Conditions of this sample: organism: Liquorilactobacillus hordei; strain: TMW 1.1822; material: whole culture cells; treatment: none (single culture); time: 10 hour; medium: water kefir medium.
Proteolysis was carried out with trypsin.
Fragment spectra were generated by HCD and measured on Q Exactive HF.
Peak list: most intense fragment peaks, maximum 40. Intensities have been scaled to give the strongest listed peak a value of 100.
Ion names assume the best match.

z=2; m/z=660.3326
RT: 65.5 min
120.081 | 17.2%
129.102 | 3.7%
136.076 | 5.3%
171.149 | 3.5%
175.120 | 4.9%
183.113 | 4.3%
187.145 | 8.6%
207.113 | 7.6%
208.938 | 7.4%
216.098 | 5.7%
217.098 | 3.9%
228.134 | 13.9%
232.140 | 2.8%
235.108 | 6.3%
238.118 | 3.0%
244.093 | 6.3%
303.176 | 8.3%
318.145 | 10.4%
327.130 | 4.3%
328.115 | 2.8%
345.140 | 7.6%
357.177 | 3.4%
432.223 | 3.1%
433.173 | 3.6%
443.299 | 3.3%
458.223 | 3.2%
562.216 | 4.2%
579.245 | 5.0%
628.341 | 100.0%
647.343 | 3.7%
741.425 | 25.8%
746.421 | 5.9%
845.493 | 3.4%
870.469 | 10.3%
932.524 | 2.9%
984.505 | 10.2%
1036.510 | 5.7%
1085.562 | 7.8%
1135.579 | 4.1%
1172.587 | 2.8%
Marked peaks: 175.120 y1 +R, 232.140 y2 +G, 303.176 y3 +A, 432.223 y4 +E, 628.341 y6 +PV, 741.425 y7 +L, 870.469 y8 +E, 984.505 y9 +N, 1085.562 y10 +T, 1172.587 y11 +S, 235.108 b2 +FS, 579.245 b5 +TNE, 217.098 b2-H2O, 318.145 b3-H2O, 433.173 b4-NH3, 562.216 b5-NH3, 207.113 a2, 216.098 internal-TN, 244.093 internal-NE, 327.130 internal-TNE-H2O, 345.140 internal-TNE, 357.177 internal-NEL, 458.223 internal-TNEL, 120.081 imm(F)
First choice: FSTNELPVEAGR
Certainty: secure
Chemical formula: C57H90N16O20
Error: -0.8 ppm
Matched intensity: 76%
Backbone bonds with an ion: 10 of 11
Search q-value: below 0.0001
Taxon: Liquorilactobacillus nagelii
Order taken from the database: P7-V8